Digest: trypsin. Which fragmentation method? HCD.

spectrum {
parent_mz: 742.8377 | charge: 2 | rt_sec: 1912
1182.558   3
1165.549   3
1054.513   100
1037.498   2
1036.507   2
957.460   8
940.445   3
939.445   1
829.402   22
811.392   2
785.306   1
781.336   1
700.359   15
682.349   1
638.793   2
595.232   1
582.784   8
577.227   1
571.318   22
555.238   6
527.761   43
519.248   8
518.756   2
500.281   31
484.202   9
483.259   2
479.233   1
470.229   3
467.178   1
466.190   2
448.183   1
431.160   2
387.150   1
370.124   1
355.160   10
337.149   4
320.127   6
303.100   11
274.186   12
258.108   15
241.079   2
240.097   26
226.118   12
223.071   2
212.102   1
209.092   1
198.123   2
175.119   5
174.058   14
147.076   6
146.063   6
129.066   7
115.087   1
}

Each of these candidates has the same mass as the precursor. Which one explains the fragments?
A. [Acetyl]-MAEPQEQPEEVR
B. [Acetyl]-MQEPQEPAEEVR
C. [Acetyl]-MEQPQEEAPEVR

Selected: C, [Acetyl]-MEQPQEEAPEVR.

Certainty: firm, 99%
Explained peaks: y1+ (175.119) | y2+ (274.186) | y4+ (500.281) | y5+ (571.318) | y6+ (700.359) | y7+ (829.402) | y8+ (957.460) | y8++ (479.233) | y9+ (1054.513) | y9++ (527.761) | b1+ (174.058) | b2+ (303.100) | b3+ (431.160) | b6+ (785.306) | y4-NH3+ (483.259) | y6-H2O+ (682.349) | y7-H2O+ (811.392) | y8-H2O+ (939.445) | y8-H2O++ (470.229) | y9-H2O+ (1036.507) | y9-H2O++ (518.756) | y9-NH3++ (519.248) | y10-NH3+ (1165.549) | y10-H2O++ (582.784) | a1+ (146.063) | int(QP-CO) (198.123) | int(QP) (226.118) | int(EQ-H2O) (240.097) | int(EQ) (258.108) | int(EQP-H2O) (337.149) | int(EQP) (355.160) | int(QEE) (387.150) | int(PQEE) (484.202) | int(PQEEA) (555.238)